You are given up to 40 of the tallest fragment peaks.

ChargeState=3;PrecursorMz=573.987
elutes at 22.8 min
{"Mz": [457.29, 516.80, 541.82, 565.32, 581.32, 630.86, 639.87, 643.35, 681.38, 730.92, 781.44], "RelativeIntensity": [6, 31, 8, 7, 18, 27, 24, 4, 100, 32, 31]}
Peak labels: y8²⁺ = 516.80, y4 = 565.32, y9²⁺ = 581.32, y10²⁺ = 630.86, y11²⁺ = 681.38, y12²⁺ = 730.92, y13²⁺ = 781.44
What it could be: {"GTTVTVEPEKLSFRR": "99%"}
Modifications: none | Calculated mass: 1718.9315 Da | Explained intensity: 85% | Cleavages seen: 7 of 14 | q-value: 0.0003 | Residues the ladder does not order: G1-T2, P8-L11, S12-R15

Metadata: Sampled organism(s): Arabidopsis thaliana. In vivo substrate trapping of the chloroplast chaperone CLPC1 in Arabidopsis thaliana. Rosette leaf extracts from plants expressing STREPII-tagged CLPC1 wild type or a Walker B trap mutant were affinity purified and analysed by gel-slice LC-MS/MS to find enriched interactors. Recorded for this sample: material: rosette leaf, StrepTactin affinity eluate. The digesting enzyme was trypsin. The instrument was Q Exactive.